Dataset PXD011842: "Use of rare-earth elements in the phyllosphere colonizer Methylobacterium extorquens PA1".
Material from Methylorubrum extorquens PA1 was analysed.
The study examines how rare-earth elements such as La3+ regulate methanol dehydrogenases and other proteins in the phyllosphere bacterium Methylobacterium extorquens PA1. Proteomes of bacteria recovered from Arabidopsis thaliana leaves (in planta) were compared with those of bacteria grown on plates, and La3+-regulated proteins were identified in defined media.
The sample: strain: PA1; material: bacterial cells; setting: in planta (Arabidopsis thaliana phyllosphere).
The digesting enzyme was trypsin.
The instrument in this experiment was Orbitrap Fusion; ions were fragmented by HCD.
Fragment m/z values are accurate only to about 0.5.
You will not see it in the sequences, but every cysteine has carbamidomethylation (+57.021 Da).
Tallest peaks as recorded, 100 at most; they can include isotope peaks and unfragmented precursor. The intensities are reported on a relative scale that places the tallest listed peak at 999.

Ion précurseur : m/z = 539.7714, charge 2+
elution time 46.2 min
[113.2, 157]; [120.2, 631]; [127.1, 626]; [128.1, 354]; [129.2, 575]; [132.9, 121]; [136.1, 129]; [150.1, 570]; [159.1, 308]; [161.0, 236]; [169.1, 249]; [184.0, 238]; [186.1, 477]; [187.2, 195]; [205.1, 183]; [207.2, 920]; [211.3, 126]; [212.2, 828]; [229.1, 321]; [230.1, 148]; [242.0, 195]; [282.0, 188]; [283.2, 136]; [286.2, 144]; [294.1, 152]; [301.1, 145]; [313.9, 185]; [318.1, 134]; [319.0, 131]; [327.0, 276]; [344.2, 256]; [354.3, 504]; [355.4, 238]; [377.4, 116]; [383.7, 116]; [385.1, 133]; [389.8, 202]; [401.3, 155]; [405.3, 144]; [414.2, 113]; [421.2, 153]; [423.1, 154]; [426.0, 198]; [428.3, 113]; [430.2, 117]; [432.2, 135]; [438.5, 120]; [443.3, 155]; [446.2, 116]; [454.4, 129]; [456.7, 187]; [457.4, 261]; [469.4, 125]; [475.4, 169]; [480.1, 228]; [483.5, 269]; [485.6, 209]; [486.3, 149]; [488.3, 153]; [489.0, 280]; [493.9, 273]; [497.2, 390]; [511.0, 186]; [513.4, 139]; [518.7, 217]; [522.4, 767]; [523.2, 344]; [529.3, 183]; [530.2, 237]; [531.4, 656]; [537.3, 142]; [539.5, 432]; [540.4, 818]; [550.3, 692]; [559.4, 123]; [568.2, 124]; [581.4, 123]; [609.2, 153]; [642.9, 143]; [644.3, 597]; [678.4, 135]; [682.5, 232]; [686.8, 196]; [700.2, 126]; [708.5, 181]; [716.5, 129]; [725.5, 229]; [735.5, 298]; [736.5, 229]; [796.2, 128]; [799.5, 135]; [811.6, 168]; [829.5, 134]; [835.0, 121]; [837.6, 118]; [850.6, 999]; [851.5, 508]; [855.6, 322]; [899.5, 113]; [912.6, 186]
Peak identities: 120.2 imm. F, 150.1 y1, 207.2 y2, 211.3 b2-H2O, 212.2 b2-NH3, 229.1 b2, 344.2 b3, 354.3 y3, 401.3 b4, 426.0 y8++, 529.3 b5, 550.3 y5, 678.4 y6, 708.5 b7-NH3, 725.5 b7, 735.5 y7, 850.6 y8, 851.5 y8 13C, 855.6 b8-NH3, 912.6 b9-NH3
Interpretation: (carb)-GKDGKPVFGM
Estimated confidence: 0.90
Chemical formula: C47H75N13O14S; Precursor mass error: +0.5 ppm; Residues whose order the peaks leave open: G1-K2, P6-V7